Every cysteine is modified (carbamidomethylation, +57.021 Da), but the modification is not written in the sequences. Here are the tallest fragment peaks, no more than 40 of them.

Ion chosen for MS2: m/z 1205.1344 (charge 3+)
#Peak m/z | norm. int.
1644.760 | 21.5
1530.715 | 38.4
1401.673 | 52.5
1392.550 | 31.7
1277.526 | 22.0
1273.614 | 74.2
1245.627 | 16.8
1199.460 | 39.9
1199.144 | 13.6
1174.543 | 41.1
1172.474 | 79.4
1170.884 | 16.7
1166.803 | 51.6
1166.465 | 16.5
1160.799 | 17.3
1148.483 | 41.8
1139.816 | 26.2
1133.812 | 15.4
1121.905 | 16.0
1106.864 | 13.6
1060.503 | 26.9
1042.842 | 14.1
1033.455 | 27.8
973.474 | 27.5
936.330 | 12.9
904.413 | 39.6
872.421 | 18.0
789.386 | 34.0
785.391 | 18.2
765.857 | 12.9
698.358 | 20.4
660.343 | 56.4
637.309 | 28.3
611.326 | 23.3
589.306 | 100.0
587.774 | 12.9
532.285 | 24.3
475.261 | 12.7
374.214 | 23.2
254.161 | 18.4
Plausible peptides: {"RPAASGASSSTSNVQENGS[+79.9663]GS[+79.9663]EDEDEDEAGGTQAR": "99%"}
Chemical formula: C131H211N45O71P2 | Calculated mass: 3612.3759 Da | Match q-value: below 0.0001 | Neutral mass: 3612.381 Da | Order taken from the database: R1-P2, A3-A7, G18-E22, Q33-R35
Fragment assignments: 374.214 -> y3 | 475.261 -> y4 | 532.285 -> y5 | 589.306 -> y6 | 660.343 -> y7 | 789.386 -> y8 | 904.413 -> y9 | 1033.455 -> y10 | 1148.483 -> y11 | 1277.526 -> y12 | 1392.550 -> y13 | 1106.864 -> y20²⁺ | 1170.884 -> y21²⁺ | 254.161 -> b2 | 611.326 -> b7 | 698.358 -> b8 | 785.391 -> b9 | 872.421 -> b10 | 973.474 -> b11 | 1060.503 -> b12 | 1174.543 -> b13 | 587.774 -> b13²⁺ | 1273.614 -> b14 | 637.309 -> b14²⁺ | 1401.673 -> b15 | 1530.715 -> b16 | 765.857 -> b16²⁺ | 1644.760 -> b17 | 936.330 -> y18-H3PO4²⁺ | 1121.905 -> y21-H3PO4²⁺ | 1245.627 -> a14 | 1172.474 -> parent-H3PO4³⁺ | 1199.460 -> parent-NH3³⁺

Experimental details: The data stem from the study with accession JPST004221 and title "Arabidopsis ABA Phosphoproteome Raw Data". The sample originates from Arabidopsis thaliana. The sample: strain: Col-0; genotype: wild type; material: shoot; treatment: abscisic acid (ABA); dose: 50 µM; time: 90 min; extract: phosphopeptide enrichment (HAMMOC). The proteins had been digested by trypsin. Fragmentation was carried out by HCD, with Q Exactive as the instrument.